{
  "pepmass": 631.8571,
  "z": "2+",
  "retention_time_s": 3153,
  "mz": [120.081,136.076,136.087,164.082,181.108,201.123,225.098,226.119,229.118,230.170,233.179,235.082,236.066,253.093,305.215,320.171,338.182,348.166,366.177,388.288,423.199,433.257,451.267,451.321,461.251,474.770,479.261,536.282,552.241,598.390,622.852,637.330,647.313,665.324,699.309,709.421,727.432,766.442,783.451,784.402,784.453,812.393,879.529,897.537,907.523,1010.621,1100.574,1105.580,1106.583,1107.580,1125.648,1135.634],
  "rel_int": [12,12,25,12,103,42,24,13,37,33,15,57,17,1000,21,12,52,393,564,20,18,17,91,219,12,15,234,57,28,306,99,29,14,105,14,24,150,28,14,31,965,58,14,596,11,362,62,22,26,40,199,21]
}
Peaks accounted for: y1 +K(+304.21) at 451.321 | y2 +F at 598.390 | y3 +E at 727.432 | y4 +G at 784.453 | y5 +I at 897.537 | y6 +I at 1010.621 | y7 +D at 1125.648 | b2 +HD at 253.093 | b3 +I at 366.177 | b4 +I at 479.261 | b5 +G at 536.282 | b6 +E at 665.324 | b7 +F at 812.393 | y3-H2O at 709.421 | y4-H2O at 766.442 | y5-H2O at 879.529 | b2-H2O at 235.082 | b3-H2O at 348.166 | b4-H2O at 461.251 | b6-H2O at 647.313 | a2 at 225.098 | a3 at 338.182 | a4 at 451.267 | a6 at 637.330 | a7 at 784.402 | prec-H2O++ at 622.852 | int(DI-CO) at 201.123 | int(DI) at 229.118 | imm. F at 120.081 | tag ion at 305.215
First choice: HDIIGEFK(+304.21)
Estimated probability: 0.99
Competing matches: n/a
Formula: C52[13C]7H92N12[15N]2O16
Calculated monoisotopic mass: 1261.6991 Da
Bonds covered: 7 of 7
Observed mass: 1261.700 Da
Stretches of unproven order: none

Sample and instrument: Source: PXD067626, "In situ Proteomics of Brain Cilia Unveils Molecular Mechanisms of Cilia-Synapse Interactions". Taxonomy: Mus musculus. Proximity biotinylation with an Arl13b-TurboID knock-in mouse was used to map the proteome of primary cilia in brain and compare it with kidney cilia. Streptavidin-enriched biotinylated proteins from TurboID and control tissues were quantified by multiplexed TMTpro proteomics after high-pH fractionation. Proteins were digested with trypsin. The method of fragmentation was HCD.